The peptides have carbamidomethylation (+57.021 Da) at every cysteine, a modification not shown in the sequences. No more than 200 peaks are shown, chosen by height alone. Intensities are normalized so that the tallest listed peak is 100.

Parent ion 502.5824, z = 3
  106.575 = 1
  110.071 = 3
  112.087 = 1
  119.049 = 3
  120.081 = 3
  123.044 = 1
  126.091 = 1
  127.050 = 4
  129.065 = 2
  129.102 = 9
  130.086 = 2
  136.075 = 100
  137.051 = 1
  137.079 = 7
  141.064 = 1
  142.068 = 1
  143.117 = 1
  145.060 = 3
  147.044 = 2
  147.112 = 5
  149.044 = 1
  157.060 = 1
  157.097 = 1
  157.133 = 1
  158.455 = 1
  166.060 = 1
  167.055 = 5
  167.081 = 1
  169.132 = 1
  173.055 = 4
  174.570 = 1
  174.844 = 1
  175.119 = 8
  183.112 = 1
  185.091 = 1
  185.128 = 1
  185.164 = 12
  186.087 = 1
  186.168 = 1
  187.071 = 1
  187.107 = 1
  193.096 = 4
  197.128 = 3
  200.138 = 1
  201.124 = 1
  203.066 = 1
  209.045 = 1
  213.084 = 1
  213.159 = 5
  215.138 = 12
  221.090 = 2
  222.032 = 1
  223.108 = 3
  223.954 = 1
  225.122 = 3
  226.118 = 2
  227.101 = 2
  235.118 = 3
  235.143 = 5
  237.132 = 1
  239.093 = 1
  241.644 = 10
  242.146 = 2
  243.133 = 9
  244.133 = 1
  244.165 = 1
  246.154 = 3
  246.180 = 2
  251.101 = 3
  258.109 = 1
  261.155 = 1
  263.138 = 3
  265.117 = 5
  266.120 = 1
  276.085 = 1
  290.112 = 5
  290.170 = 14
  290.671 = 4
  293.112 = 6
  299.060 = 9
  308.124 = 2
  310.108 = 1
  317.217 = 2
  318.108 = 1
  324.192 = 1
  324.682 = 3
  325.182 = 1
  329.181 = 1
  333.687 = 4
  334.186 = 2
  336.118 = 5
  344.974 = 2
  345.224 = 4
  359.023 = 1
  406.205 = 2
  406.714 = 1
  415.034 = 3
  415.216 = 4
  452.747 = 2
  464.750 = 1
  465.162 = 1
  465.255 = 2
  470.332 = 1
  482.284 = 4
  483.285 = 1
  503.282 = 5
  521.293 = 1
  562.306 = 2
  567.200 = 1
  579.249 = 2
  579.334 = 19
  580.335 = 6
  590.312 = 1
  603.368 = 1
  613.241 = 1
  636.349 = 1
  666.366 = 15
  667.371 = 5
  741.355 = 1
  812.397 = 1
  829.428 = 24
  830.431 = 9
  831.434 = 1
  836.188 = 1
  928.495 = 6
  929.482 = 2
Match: DGYELVYSPHVAR [firm]
Modified residues: none
Formula: C68H100N18O21
Calculated monoisotopic mass: 1504.7310 Da
Mass error: -3.8 ppm
Backbone bonds with an ion: 11 of 12
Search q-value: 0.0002
From protein: Threonine--tRNA ligase (thrS, A0A0K2G831)
Position in protein: 287-299
Precursor neutral mass: 1504.725 Da
Residues the ladder does not order: D1-G2
What each peak is: 110.07 = immonium H; 112.09 = immonium R-NH3; 136.08 = immonium Y; 137.08 = immonium Y isotope; 145.06 = a2; 157.10 = SP-CO internal; 167.08 = SP-H2O internal; 173.06 = b2; 175.12 = y1; 185.09 = SP internal; 185.16 = LV-CO internal; 186.17 = LV-CO internal isotope; 193.10 = GY-CO internal; 213.16 = LV internal; 215.14 = EL-CO internal; 221.09 = GY internal; 223.11 = YS-CO internal; 225.12 = EL-H2O internal; 235.12 = PH internal; 235.14 = VY-CO internal; 237.13 = HV internal; 241.64 = y4 2+; 242.15 = y4 2+ isotope; 243.13 = EL internal; 244.13 = EL internal isotope; 246.15 = y2; 251.10 = YS internal; 263.14 = VY internal; 265.12 = YE-CO internal; 266.12 = YE-CO internal isotope; 290.17 = y5 2+; 290.67 = y5 2+ isotope; 293.11 = YE internal; 308.12 = a3; 318.11 = b3-H2O; 324.68 = y6-H2O 2+; 325.18 = y6-H2O 2+ isotope; 333.69 = y6 2+; 334.19 = PHV internal; 336.12 = b3; 345.22 = y3; 415.22 = y7 2+; 464.75 = y8 2+; 465.16 = b4; 465.26 = y4-NH3; 482.28 = y4; 483.29 = y4 isotope; 521.29 = y9 2+; 562.31 = y5-NH3; 579.33 = y5; 580.34 = y5 isotope; 666.37 = y6; 667.37 = y6 isotope; 812.40 = y7-NH3; 829.43 = y7; 830.43 = y7 isotope; 831.43 = y7 2nd isotope; 928.50 = y8

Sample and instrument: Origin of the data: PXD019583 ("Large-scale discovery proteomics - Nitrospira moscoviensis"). Taxonomy: Nitrospira moscoviensis. The sample: run type: fraction series; strain: M-1; genome: NZ_CP011801.1; material: cells; medium: NOB mineral salts medium with nitrite; setting: membrane bioreactor, steady state; extract: soluble protein fraction, high pH reversed-phase fractionated; fraction: high pH fraction 3. The proteins had been digested by trypsin. Spectra were acquired on Q Exactive.